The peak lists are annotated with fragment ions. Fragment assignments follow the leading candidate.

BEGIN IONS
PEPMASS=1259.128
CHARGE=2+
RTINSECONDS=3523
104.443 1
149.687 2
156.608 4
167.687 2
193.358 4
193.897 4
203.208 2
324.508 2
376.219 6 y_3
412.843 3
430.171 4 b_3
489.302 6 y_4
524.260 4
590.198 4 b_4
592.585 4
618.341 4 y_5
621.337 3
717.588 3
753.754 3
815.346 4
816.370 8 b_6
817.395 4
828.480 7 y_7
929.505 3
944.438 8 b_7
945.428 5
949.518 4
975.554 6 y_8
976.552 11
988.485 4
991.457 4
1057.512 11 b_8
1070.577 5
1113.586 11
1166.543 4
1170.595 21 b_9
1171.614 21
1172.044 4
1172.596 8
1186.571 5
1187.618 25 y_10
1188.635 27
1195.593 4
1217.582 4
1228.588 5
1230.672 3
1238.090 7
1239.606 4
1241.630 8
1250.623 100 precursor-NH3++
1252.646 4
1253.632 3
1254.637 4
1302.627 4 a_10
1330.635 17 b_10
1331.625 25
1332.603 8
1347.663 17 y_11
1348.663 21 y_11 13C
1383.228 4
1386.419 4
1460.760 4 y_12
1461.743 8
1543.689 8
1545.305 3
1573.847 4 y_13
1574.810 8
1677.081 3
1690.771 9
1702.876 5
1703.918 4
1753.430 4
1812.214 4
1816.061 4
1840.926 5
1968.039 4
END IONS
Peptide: EYHC[+57.0215]LLQLLC[+57.0215]PDFPLELTQK (confidence 95%)
Theoretical neutral mass: 2516.2444 Da; Share of listed intensity explained: 46%; Observed mass: 2516.241 Da; Order taken from the database: E1-H3, P11-D12, P14-L15, T18-K20

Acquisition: Recorded for this sample: run type: standard. Frag. method: HCD. Origin: chemical peptide synthesis.